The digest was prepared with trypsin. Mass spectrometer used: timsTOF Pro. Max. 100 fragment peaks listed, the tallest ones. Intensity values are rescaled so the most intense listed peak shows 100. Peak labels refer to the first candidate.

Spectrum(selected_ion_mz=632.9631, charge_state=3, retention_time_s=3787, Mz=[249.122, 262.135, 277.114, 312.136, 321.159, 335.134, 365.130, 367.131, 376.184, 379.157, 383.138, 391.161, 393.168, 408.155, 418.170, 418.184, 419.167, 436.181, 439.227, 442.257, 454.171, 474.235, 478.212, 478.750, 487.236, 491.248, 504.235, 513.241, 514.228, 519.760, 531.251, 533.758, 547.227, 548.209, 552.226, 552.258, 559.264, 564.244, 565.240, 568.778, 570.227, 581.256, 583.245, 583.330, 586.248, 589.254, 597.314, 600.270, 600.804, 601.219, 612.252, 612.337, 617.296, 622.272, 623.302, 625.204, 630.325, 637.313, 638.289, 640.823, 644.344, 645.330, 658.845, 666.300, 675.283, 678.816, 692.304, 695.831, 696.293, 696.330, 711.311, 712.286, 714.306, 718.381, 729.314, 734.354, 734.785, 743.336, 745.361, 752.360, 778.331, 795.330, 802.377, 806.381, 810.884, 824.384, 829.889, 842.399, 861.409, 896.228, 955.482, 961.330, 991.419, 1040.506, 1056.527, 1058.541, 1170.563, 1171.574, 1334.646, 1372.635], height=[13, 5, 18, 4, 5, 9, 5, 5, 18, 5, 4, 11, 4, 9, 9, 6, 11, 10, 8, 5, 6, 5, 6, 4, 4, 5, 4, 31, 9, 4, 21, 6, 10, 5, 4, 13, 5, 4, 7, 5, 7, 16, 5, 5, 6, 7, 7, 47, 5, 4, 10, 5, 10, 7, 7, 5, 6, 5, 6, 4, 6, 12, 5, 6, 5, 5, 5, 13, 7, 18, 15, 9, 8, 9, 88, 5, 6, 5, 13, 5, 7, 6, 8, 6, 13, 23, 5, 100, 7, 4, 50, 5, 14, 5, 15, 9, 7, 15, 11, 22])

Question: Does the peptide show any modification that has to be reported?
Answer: None.

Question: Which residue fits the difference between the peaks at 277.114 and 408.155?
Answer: Between the peaks lies a gap of 131.041, matching methionine (M), for which the residue mass is 131.040.

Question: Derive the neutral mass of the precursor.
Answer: 1895.867 Da, obtained as 3 × (m/z − 1.00728).

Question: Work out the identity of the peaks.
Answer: {"y7": 842.399, "y6": 729.314, "y8": 955.482, "y5": 600.270, "y4": 513.241, "y7-H2O": 824.384, "y12-H2O": 1372.635, "b2": 277.114, "y12²⁺ isotope": 696.330, "y3": 376.184, "y9": 1056.527, "y6-H2O": 711.311, "y14²⁺": 810.884, "y12²⁺": 695.831, "y13²⁺": 745.361, "a2": 249.122, "int. GYNT": 436.181, "y6-NH3": 712.286, "int. GYN": 335.134, "b3": 408.155, "y14-NH3²⁺": 802.377, "y10": 1170.563, "y2": 262.135, "int. YNT": 379.157, "y5-NH3": 583.245, "b13-H2O²⁺": 752.360, "b5": 564.244, "y9-H2O²⁺": 519.760}

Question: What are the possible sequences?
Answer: {"FEMVGYNTLLESHNDK": "near certain"}